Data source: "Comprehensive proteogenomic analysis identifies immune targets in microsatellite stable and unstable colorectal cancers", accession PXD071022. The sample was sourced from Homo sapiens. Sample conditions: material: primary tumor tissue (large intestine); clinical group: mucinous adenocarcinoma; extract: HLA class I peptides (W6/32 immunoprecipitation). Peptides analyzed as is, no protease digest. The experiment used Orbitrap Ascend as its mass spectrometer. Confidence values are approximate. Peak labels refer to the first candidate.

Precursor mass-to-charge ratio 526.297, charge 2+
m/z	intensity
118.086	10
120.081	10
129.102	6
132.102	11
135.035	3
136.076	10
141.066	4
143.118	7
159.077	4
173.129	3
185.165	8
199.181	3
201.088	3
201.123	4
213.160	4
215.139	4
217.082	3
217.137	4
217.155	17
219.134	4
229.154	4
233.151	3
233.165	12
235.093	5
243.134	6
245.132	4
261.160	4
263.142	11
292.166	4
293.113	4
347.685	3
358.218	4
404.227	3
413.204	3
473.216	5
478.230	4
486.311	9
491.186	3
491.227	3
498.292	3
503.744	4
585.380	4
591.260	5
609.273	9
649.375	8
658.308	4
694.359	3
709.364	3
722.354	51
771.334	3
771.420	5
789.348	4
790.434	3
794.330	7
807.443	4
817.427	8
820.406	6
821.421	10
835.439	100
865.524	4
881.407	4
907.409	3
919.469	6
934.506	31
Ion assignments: y1 118.086 | imm. Y 136.076 | a2 159.077 | internal LV-CO 185.165 | internal LV 213.160 | internal MI-CO 217.137 | y2 217.155 | internal MI 245.132 | internal YK 292.166 | internal EY 293.113 | internal MIL 358.218 | b4 478.230 | internal KMIL 486.311 | b5-H2O 591.260 | b5 609.273 | a6 694.359 | b6 722.354 | a7 807.443 | b7-H2O 817.427 | b7 835.439 | y7 865.524 | b8 934.506
Suggested sequence: GEYKMILVV 99%
PTMs: none
Monoisotopic mass: 1050.5784 Da
Intensity explained: 59%
Cleavages seen: 6 of 8
Protein match: Peptidyl-tRNA hydrolase 2, mitochondrial (PTRH2, Q9Y3E5)
Neutral mass: 1050.579 Da